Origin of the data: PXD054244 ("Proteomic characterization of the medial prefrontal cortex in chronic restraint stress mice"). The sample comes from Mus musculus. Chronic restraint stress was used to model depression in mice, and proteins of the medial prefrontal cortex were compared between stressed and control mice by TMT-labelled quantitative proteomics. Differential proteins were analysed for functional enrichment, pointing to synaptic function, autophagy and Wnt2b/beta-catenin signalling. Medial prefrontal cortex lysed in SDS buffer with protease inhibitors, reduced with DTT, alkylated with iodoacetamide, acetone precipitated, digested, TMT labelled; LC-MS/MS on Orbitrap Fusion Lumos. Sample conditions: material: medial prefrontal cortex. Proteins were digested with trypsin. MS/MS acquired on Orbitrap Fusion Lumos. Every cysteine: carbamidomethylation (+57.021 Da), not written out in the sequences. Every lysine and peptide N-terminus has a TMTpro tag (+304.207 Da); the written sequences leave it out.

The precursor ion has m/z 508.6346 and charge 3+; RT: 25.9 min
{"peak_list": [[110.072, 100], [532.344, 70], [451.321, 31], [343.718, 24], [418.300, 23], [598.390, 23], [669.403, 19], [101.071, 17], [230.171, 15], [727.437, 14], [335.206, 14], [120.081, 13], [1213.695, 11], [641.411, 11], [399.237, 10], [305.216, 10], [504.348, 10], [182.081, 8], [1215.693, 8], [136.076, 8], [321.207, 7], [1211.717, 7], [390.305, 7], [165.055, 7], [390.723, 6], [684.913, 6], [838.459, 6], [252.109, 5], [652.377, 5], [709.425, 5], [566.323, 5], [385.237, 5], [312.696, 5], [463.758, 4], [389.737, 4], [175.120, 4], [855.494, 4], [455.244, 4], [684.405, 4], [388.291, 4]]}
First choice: LNHQEFK
Chance of being right: 99%
PTMs: only the fixed ones; Chemical formula: C57[13C]14H112N14[15N]4O18; Theoretical neutral mass: 1522.8753 Da; Precursor error: +4.4 ppm; Bond coverage: 6 of 6; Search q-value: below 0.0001; Protein match: Spectrin alpha chain, non-erythrocytic 1 (Sptan1, P16546); Species: Mus musculus; Observed mass: 1522.882 Da
Peak assignments:
  101.071 immonium Q
  110.072 immonium H
  120.081 immonium F
  252.109 internal NH
  305.216 whole tag
  335.206 b3(2+)
  390.305 a1
  390.723 b4-NH3(2+)
  399.237 b4(2+)
  418.300 b1
  451.321 y1
  455.244 b5-NH3(2+)
  463.758 b5(2+)
  504.348 a2
  532.344 b2
  598.390 y2
  641.411 a3
  652.377 b3-NH3
  669.403 b3
  709.425 y3-H2O
  727.437 y3
  838.459 y4-NH3
  855.494 y4